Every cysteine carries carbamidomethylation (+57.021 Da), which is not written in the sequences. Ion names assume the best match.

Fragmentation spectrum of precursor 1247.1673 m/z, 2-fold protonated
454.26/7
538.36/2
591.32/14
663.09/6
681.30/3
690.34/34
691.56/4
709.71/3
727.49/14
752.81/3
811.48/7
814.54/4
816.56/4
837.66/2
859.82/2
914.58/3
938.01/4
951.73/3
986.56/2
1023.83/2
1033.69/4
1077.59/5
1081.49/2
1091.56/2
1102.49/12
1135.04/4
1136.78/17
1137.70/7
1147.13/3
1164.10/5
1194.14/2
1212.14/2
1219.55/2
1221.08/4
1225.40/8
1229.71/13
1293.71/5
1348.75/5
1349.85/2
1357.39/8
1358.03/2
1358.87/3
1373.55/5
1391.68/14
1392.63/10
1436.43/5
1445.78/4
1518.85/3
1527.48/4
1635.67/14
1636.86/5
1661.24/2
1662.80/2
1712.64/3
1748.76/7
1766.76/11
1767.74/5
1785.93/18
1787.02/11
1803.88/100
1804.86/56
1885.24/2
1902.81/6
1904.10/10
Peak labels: 727.49 = y7, 814.54 = y8 +S, 1136.78 = y12, 1391.68 = y15 +PGT, 1635.67 = y17 +PF, 1803.88 = y19 +PA, 1902.81 = y20 +V, 454.26 = b4, 591.32 = b5 +H, 690.34 = b6 +V, 1102.49 = b10, 1766.76 = b18, 1219.55 = y13-H2O, 1373.55 = y15-H2O, 1785.93 = y19-H2O, 1662.80 = b17-NH3, 1748.76 = b18-H2O, 1137.70 = y12 13C, 1392.63 = y15 13C, 1636.86 = y17 13C, 1767.74 = b18 13C, 1787.02 = y19-H2O 13C, 1804.86 = y19 13C
Top hit: [+42.0106]-AQVLHVPAPFPGTPGPASPPAFPAK - 0.90
PTMs: acetylation on the N-terminus
Formula: C119H177N29O30
Monoisotopic mass: 2492.3216 Da
Precursor error: -0.6 ppm
Explained intensity: 69%
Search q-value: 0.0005
Precursor neutral mass: 2492.320 Da
Residues whose order the peaks leave open: A1-L4, P7-A8, P9-F10, P11-T13, P14-A17, P19-K25

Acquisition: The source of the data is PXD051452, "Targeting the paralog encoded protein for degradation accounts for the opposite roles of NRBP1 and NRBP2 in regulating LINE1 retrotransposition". The sample was obtained from Homo sapiens. Proteins were proteolysed with trypsin. Low-resolution MS/MS; allow 0.5 m/z on fragment masses.